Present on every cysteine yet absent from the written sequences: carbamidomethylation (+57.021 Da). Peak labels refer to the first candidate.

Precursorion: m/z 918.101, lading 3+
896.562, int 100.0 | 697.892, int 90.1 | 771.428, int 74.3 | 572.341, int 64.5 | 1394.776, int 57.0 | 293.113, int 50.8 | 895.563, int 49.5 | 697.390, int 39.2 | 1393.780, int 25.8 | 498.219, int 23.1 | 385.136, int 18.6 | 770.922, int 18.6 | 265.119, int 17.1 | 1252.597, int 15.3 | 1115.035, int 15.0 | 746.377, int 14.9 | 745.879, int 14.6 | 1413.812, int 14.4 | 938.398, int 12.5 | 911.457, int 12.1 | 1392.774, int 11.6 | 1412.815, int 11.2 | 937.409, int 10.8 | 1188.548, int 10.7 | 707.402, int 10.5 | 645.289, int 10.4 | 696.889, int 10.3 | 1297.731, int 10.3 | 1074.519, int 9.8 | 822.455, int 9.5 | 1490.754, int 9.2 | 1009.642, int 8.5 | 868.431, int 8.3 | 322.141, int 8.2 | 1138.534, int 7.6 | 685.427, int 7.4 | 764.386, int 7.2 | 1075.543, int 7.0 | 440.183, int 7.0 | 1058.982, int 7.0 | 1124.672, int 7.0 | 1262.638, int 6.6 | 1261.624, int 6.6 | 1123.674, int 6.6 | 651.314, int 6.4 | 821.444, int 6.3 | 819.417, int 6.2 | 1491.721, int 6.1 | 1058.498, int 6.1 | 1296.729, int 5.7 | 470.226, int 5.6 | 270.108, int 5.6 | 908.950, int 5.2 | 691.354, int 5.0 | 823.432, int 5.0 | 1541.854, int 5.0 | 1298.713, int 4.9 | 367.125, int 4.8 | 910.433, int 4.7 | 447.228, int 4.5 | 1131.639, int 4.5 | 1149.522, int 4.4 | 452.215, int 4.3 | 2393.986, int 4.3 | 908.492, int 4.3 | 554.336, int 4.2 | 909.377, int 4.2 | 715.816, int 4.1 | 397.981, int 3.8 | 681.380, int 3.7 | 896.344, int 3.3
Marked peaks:
* 651.314 = b6
* 764.386 = b7
* 911.457 = b8
* 1074.519 = b9
* 1058.498 = b18++
* 1115.035 = b19++
* 1188.548 = b20++
* 1252.597 = b21++
* 1149.522 = y9-NH3
* 746.377 = b7-H2O
* 447.228 = b8-H2O++
Top hit: AEEHLALFYPQTDAERDELFQVM
How sure: 85%
Mods: none; Formula: C123H182N30O40S; Monoisotopic mass: 2751.2850 Da; Explained intensity: 10%; Bond coverage: 8 of 22; From protein: Uncharacterized AAA domain-containing protein ycf46 (MXAN_5695, Q1D0J0); Organism: Myxococcus xanthus; Cleavage: one end was not made by the enzyme; Order taken from the database: A1-A6, P10-E18, V22-M23

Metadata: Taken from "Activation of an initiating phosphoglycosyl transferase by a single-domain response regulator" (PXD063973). This sample is of Myxococcus xanthus DK 1622 origin. Conditions of this sample: strain: DK1622 background; material: cells. The peptides come from proteins digested with trypsin. MS/MS on Orbitrap Exploris 480, fragmentation by HCD.